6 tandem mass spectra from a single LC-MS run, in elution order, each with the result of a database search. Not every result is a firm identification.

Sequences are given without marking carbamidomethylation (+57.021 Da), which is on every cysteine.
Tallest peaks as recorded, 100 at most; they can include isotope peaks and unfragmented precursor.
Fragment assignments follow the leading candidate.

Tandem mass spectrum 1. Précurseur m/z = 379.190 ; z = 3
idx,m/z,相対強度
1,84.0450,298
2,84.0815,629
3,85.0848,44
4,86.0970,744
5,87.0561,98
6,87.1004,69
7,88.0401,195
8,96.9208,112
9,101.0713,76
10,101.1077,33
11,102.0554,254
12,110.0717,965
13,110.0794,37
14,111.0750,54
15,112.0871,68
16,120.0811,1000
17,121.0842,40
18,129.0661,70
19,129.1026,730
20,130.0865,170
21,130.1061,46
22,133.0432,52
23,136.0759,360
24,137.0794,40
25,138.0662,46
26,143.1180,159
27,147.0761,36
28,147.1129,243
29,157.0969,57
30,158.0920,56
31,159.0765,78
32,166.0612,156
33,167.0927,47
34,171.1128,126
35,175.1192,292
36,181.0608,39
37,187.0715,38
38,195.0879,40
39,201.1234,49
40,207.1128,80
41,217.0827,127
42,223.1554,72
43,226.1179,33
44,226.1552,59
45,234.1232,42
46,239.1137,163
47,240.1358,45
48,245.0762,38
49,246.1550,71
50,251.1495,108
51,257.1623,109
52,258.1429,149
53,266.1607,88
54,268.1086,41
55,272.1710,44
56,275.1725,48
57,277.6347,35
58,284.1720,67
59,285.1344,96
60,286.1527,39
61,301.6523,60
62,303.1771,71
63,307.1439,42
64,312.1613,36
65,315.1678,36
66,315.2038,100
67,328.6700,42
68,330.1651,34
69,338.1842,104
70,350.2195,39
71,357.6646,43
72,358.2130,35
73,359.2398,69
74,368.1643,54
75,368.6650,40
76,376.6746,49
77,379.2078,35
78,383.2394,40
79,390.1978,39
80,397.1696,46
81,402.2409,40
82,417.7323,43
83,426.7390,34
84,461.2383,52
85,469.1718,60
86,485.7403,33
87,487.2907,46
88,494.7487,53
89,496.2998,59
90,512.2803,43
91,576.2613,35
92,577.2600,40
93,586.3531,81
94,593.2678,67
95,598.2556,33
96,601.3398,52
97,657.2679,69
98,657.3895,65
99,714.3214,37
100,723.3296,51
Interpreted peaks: 147.1129 y1 +K; 275.1725 y2 +Q; 390.1978 y3 +D; 461.2383 y4 +A; 576.2613 y5 +D; 723.3296 y6 +F; 494.7487 y8(2+) +HK; 330.1651 y8(3+); 285.1344 b2 +FH; 129.1026 y1-H2O; 130.0865 y1-NH3; 257.1623 y2-H2O; 258.1429 y2-NH3; 485.7403 y8-H2O(2+); 84.0450 immonium Q-NH3; 84.0815 immonium K-NH3; 88.0401 immonium D; 101.0713 immonium Q; 101.1077 immonium K; 110.0717 immonium H; 120.0811 immonium F; 85.0848 immonium K-NH3 isotope; 111.0750 immonium H isotope; 121.0842 immonium F isotope; 130.1061 y1-H2O isotope
Call: FHKFDADQK, probability 0.99
Monoisotopic mass: 1134.5458 Da
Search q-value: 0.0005
Protein match: Glycerol-3-phosphate dehydrogenase, mitochondrial (GPD2, P43304)
Residues: 632-640

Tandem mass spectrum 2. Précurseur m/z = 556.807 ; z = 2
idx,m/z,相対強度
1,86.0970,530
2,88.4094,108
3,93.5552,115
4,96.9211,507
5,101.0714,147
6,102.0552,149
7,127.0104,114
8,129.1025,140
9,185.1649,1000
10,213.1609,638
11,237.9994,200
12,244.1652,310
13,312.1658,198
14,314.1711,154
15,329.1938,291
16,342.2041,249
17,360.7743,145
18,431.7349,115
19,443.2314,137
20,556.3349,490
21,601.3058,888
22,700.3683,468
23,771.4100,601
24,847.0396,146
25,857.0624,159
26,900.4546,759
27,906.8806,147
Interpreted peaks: 329.1938 y3 +PGR; 443.2314 y4 +N; 601.3058 y6 +SA; 700.3683 y7 +V; 771.4100 y8 +A; 900.4546 y9 +E; 213.1609 b2 +VL; 342.2041 b3 +E; 312.1658 y3-NH3; 185.1649 a2; 314.1711 int(LEA); 86.0970 immonium L/I; 102.0552 immonium E
Call: VLEAVSANPGR, probability 0.99
Monoisotopic mass: 1111.5986 Da
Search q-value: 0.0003
Protein match: tRNA (guanine(26)-N(2))-dimethyltransferase (TRMT1, Q9NXH9)
Residues: 411-421

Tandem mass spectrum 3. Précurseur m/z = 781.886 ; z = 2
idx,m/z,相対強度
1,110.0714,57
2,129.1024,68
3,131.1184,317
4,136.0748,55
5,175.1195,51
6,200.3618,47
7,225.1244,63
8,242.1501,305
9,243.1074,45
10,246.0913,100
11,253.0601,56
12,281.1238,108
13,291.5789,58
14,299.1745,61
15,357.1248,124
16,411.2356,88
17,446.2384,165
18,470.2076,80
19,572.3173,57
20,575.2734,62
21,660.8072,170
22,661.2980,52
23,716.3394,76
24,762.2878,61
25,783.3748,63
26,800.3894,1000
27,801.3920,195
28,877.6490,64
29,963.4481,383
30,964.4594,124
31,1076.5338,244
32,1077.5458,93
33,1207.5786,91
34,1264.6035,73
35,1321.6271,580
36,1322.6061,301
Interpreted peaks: 175.1195 y1 +R; 1264.6035 y11; 1321.6271 y12 +G; 242.1501 b2 +LQ; 299.1745 b3 +G; 963.4481 y9-NH3; 716.3394 y13-H2O(2+); 225.1244 b2-NH3; 110.0714 immonium H; 964.4594 y9-NH3 isotope
Call: LQGHFHCVGPASPR, probability 0.60 / something else, probability 0.40

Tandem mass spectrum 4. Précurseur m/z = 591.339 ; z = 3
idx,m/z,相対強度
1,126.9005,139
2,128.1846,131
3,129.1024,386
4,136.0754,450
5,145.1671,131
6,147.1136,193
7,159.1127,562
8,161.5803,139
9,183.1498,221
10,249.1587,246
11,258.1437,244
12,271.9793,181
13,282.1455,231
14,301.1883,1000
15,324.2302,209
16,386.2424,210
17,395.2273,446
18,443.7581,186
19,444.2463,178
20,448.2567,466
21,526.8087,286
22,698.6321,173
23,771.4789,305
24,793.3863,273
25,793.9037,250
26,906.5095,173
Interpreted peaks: 147.1136 y1 +K; 301.1883 y3 +PG; 448.2567 y4 +F; 771.4789 y7 +PLL; 386.2424 y7(2+); 526.8087 y10(2+) +PPS; 129.1024 y1-H2O; 249.1587 a2; 282.1455 int(PPS); 324.2302 int(PLL); 395.2273 int(SLPP); 444.2463 int(KDSL); 136.0754 immonium Y
Call: LYKDSLPPSPLLFPGK, probability 0.90
Monoisotopic mass: 1770.9920 Da
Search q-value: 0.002
Protein match: NHL repeat-containing protein 2 (NHLRC2, Q8NBF2)
Residues: 213-228

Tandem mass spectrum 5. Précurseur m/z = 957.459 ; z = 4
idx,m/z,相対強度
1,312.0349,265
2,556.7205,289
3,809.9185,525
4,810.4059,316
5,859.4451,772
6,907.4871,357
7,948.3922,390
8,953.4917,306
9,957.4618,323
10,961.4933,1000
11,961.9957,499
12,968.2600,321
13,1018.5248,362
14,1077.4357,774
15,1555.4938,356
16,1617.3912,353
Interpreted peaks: 948.3922 y8; 1077.4357 y9 +E; 809.9185 b14(2+); 859.4451 b15(2+) +V; 961.4933 b17(2+) +FG; 957.4618 precursor(4+); 961.9957 b17(2+) isotope
Call: LLHKLEHEVFDAGEVFGIMQVEEVEEEEDEAAR, probability 0.60 / something else, probability 0.40

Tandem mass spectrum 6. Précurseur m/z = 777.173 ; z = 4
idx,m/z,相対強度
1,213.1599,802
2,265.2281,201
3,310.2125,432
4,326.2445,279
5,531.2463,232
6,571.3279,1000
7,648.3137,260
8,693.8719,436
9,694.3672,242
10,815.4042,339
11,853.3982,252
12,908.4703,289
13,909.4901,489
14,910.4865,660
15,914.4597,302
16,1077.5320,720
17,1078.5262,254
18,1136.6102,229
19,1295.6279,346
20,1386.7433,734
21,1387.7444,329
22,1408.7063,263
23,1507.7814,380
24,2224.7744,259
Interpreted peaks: 571.3279 y5; 815.4042 y7 +ED; 914.4597 y8 +V; 1077.5320 y9 +Y; 1386.7433 y12 +PLV; 693.8719 y12(2+); 213.1599 b2 +IV; 326.2445 b3 +L; 1507.7814 b13; 310.2125 int(LVP); 694.3672 y12(2+) isotope; 1078.5262 y9 isotope; 1387.7444 y12 isotope
Call: IVLLDESFHPLNELVPLVYVEDPKGNR, probability 0.90
Monoisotopic mass: 3104.6546 Da
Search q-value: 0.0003
Protein match: Alpha-2-macroglobulin (A2M, Q7SIH1)
Residues: 148-174

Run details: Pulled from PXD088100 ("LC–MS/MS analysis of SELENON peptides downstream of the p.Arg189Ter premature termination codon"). Origin (species): Homo sapiens. Whole-cell lysates or FLAG immunoprecipitates were gel-separated, reduced, alkylated and digested in-gel with trypsin. Analysis used EASY-nLC 1000 nano-LC-MS/MS on a Q Exactive Plus. Sample details: strain: HEK293; material: cultured cells; genotype: expressing SELENON R189* nonsense variant (FLAG-tagged); treatment: sodium selenite; dose: 1 µM; extract: FLAG immunoprecipitation, gel-separated. enzyme=trypsin. Fragmentation used: HCD.